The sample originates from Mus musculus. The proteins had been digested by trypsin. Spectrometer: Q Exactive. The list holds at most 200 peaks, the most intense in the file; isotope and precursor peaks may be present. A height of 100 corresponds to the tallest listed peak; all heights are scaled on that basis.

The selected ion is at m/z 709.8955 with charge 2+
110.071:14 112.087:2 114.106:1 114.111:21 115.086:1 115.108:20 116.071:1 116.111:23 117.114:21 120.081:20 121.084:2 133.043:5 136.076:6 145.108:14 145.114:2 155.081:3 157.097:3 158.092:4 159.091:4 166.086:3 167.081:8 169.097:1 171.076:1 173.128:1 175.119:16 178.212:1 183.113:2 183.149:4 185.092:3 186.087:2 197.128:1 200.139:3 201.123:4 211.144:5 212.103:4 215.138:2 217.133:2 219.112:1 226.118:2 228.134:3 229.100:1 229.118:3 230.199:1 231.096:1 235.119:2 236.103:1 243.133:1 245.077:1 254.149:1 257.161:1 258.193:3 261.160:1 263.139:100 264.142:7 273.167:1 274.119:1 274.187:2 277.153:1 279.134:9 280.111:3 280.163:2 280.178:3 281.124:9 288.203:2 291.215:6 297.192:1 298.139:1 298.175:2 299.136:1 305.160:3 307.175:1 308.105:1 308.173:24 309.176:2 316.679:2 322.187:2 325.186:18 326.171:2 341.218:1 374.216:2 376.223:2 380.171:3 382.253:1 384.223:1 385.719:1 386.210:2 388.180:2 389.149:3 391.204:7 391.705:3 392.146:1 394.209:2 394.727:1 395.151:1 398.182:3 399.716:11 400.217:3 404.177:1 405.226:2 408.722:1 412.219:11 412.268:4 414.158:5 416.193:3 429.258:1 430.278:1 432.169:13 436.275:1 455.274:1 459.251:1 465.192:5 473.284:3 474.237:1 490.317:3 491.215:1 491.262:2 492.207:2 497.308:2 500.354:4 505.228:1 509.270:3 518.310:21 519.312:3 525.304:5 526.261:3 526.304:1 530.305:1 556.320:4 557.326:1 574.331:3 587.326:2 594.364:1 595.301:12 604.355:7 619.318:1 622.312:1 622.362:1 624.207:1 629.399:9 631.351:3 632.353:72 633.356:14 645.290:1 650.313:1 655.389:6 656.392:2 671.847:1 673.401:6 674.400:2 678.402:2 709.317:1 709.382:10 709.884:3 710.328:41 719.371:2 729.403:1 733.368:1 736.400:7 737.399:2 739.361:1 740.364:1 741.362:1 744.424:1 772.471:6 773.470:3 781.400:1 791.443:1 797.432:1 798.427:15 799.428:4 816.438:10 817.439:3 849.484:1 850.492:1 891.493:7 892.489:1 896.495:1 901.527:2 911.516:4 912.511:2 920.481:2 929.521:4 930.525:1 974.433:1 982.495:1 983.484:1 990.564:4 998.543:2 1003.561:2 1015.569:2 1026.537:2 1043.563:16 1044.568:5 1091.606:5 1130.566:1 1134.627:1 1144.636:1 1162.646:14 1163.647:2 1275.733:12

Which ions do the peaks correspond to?
166.086 = y1; 263.139 = y2; 376.223 = y3; 308.173 = b1; 405.226 = b2; 518.310 = b3; 632.353 = b4; 729.403 = b5; 816.438 = b6; 929.521 = b7; 1043.563 = b8; 798.427 = b6-H2O; 911.516 = b7-H2O; 1026.537 = b8-NH3; 280.178 = a1; 490.317 = a3; 604.355 = a4; 901.527 = a7; 1015.569 = a8; 157.097 = int PS-CO; 167.081 = int PS-H2O; 173.128 = int SL-CO; 183.113 = int SL-H2O; 183.149 = int PL-CO; 185.092 = int PS; 200.139 = int LN-CO; 201.123 = int SL; 211.144 = int PL; 212.103 = int NP; 228.134 = int LN; 281.124 = int NPS-H2O; 298.175 = int PSL; 299.136 = int NPS; 325.186 = int PLN; 341.218 = int LNI; 412.219 = int LNPS; 509.270 = int PLNPS; 525.304 = int PSLNI; 120.081 = immonium F; 136.076 = immonium Y; 145.108 = tag ion; 114.106 = reporter ion; 114.111 = reporter ion; 115.108 = reporter ion; 116.111 = reporter ion; 117.114 = reporter ion; 121.084 = immonium F isotope; 264.142 = y2 isotope; 309.176 = b1 isotope; 519.312 = b3 isotope; 526.304 = int PSLNI isotope; 633.356 = b4 isotope; 799.428 = b6-H2O isotope; 817.439 = b6 isotope; 930.525 = b7 isotope; 1044.568 = b8 isotope

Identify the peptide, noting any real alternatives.
(itraq4)-YPLNPSLNIPF, probability 0.99

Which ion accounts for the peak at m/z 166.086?
m/z 166.086 is identified as y1, representing the last residue (F), charge 1+.

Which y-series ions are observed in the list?
y1, y2 and y3.

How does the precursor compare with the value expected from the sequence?
The calculated m/z comes out at 709.8936, for an error of +2.6 ppm.